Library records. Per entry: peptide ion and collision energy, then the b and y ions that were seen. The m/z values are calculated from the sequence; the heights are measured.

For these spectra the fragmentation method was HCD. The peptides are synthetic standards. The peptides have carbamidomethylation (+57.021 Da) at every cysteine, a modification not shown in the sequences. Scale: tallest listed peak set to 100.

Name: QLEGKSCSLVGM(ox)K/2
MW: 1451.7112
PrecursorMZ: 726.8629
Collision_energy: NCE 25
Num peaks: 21
147.113 16 y(1)
242.150 59 b(2)
294.148 21 y(2)
351.170 100 y(3)
371.193 38 b(3)
450.238 31 y(4)
541.770 40 y(10)++
556.309 24 b(5)
606.292 58 y(11)++
643.341 8 b(6)
650.354 11 y(6)
653.810 18 b(12)++
662.834 29 y(12)++
810.385 20 y(7)
897.417 91 y(8)
1003.488 8 b(9)
1025.512 16 y(9)
1082.533 66 y(10)
1102.556 27 b(10)
1211.576 55 y(11)
1324.660 6 y(12)

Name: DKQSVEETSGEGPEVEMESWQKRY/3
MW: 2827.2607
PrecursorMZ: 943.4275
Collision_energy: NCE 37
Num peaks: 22
182.081 14 y(1)
230.114 7 b(4)++
244.129 65 b(2)
338.182 50 y(2)
372.188 71 b(3)
459.214 19 b(8)++
459.220 19 b(4)
466.277 39 y(3)
558.288 18 b(5)
564.269 11 y(8)++
594.336 55 y(4)
678.324 14 y(10)++
687.331 23 b(6)
780.415 53 y(5)
791.372 21 y(12)++
819.883 23 y(13)++
867.447 100 y(6)
996.490 79 y(7)
1127.530 85 y(8)
1190.517 13 b(11)
1256.573 85 y(9)
1355.641 32 y(10)

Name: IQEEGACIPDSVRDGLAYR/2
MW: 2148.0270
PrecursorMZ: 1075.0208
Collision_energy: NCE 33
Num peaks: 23
175.119 23 y(1)
242.150 14 b(2)
338.182 3 y(2)
371.193 10 b(3)
409.219 3 y(3)
500.235 3 b(4)
518.780 40 y(9)++
579.325 100 y(5)
624.820 17 y(11)++
628.294 3 b(6)
681.362 3 y(12)++
694.352 9 y(6)
761.378 5 y(13)++
788.324 13 b(7)
796.896 3 y(14)++
825.407 51 y(15)++
889.928 30 y(16)++
901.408 14 b(8)
954.449 7 y(17)++
1036.553 49 y(9)
1113.488 9 b(10)
1248.633 9 y(11)
1570.717 27 b(14)

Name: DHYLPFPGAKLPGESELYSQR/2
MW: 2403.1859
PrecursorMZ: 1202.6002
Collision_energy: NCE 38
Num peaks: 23
175.119 6 y(1)
253.093 92 b(2)
303.178 1 y(2)
390.210 3 y(3)
416.156 100 b(3)
529.241 10 b(4)
553.273 4 y(4)
626.293 3 b(5)
666.357 8 y(5)
773.362 1 b(6)
795.400 2 y(6)
816.423 2 y(15)++
882.432 8 y(7)
1011.474 1 y(8)
1068.496 2 y(9)
1165.548 38 y(10)
1278.632 10 y(11)
1406.727 3 y(12)
1477.765 2 y(13)
1534.786 3 y(14)
1631.839 17 y(15)
1778.907 2 y(16)
1875.960 16 y(17)

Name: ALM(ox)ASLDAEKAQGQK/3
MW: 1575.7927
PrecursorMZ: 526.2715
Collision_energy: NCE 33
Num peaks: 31
147.113 39 y(1)
185.128 100 b(2)
266.148 2 y(5)++
275.171 6 y(2)
330.195 14 y(6)++
332.164 24 b(3)
332.193 27 y(3)
394.717 5 y(7)++
403.201 3 b(4)
430.235 38 y(8)++
460.251 19 y(4)
487.749 36 y(9)++
490.233 2 b(5)
531.289 47 y(5)
544.291 33 y(10)++
559.282 1 b(11)++
587.807 63 y(11)++
603.317 1 b(6)
623.325 96 y(12)++
659.383 28 y(6)
696.843 69 y(13)++
718.344 1 b(7)
753.385 3 y(14)++
788.426 16 y(7)
859.463 25 y(8)
974.490 39 y(9)
1046.519 1 b(10)
1087.574 14 y(10)
1117.556 1 b(11)
1174.606 16 y(11)
1245.643 4 y(12)

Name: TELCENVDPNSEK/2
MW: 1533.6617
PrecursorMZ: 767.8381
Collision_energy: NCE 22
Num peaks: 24
147.113 7 y(1)
231.098 51 b(2)
276.155 6 y(2)
344.182 30 b(3)
363.187 8 y(3)
477.230 4 y(4)
504.212 19 b(4)
574.283 73 y(5)
596.251 19 y(10)++
633.255 17 b(5)
652.793 100 y(11)++
689.310 87 y(6)
717.314 3 y(12)++
747.298 12 b(6)
788.378 21 y(7)
846.366 38 b(7)
902.421 39 y(8)
961.393 37 b(8)
1031.464 41 y(9)
1172.489 3 b(10)
1191.495 45 y(10)
1259.521 3 b(11)
1304.579 22 y(11)
1388.563 4 b(12)

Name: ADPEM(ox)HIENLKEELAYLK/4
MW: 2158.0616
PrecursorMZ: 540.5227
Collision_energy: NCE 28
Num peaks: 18
147.113 14 y(1)
187.071 20 b(2)
260.197 4 y(2)
423.260 2 y(3)
488.277 3 y(12)+++
533.963 5 y(13)+++
582.975 5 y(14)+++
610.848 5 y(10)++
625.989 6 y(15)+++
658.340 100 y(16)+++
675.369 9 y(11)++
696.682 5 y(17)+++
731.911 3 y(12)++
736.424 3 y(6)
800.441 5 y(13)++
865.467 7 y(7)
873.958 2 y(14)++
993.562 1 y(8)

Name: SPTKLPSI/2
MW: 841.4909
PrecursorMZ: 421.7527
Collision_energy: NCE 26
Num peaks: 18
132.102 25 y(1)
185.092 27 b(2)
219.134 11 y(2)
264.163 1 b(5)++
286.140 2 b(3)
312.689 9 b(6)++
316.187 36 y(3)
329.710 1 y(6)++
356.205 8 b(7)++
378.237 100 y(7)++
414.235 6 b(4)
429.271 9 y(4)
527.319 23 b(5)
557.366 9 y(5)
624.372 6 b(6)
658.413 36 y(6)
711.404 17 b(7)
755.466 5 y(7)

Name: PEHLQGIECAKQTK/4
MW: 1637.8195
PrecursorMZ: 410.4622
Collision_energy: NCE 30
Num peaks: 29
147.113 35 y(1)
182.584 15 b(3)++
239.126 3 b(4)++
248.160 15 y(2)
303.156 23 b(5)++
331.666 8 b(6)++
364.162 100 b(3)
368.195 17 y(6)++
376.219 16 y(3)
388.201 27 y(10)+++
388.208 27 b(7)++
425.896 4 y(11)+++
432.716 28 y(7)++
452.730 11 b(8)++
471.582 8 y(12)+++
477.246 24 b(4)
489.258 10 y(8)++
504.314 18 y(4)
514.596 17 y(13)+++
517.769 82 y(9)++
575.351 24 y(5)
581.798 13 y(10)++
605.304 10 b(5)
638.340 8 y(11)++
662.326 24 b(6)
735.382 27 y(6)
775.410 6 b(7)
864.424 27 y(7)
904.452 7 b(8)